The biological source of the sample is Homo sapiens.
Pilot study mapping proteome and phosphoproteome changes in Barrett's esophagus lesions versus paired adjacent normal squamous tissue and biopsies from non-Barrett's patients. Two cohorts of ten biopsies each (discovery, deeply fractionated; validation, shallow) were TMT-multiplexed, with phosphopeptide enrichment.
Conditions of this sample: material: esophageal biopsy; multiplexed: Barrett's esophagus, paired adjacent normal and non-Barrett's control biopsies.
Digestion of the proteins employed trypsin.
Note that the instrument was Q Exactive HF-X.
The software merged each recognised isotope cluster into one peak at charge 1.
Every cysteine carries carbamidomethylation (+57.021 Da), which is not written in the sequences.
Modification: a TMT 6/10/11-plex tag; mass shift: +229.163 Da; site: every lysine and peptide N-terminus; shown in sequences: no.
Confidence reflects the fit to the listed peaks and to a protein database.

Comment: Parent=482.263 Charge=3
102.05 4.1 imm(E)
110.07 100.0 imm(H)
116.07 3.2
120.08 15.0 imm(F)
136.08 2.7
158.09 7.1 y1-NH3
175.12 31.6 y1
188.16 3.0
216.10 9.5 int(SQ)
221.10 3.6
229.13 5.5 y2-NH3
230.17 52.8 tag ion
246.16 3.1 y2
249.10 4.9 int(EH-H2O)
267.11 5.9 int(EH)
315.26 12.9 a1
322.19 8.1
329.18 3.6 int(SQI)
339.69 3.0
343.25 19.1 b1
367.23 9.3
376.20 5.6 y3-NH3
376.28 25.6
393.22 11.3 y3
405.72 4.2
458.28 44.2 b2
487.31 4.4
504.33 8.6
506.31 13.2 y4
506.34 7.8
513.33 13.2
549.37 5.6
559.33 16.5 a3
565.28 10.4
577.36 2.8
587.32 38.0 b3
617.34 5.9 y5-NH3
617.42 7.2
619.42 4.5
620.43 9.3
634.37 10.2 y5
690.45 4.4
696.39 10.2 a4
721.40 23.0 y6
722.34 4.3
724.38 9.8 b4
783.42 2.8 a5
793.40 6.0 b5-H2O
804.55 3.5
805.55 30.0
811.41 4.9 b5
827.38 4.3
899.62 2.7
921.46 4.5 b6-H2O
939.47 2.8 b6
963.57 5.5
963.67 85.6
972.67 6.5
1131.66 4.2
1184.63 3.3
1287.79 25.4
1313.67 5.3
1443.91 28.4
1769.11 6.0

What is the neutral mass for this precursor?
Using (m/z − 1.00728) × 3, the mass is 1443.767 Da.

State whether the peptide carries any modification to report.
No.

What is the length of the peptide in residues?
Length: 10 residues.

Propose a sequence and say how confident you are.
LDEHSQIFAR, very strong

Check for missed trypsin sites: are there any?
Missed cleavages: none.

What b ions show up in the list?
b1, b2, b3, b4, b5 and b6.

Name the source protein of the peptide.
TIR domain-containing adapter molecule 1 (TICAM1, Q8IUC6), residues 513 to 522.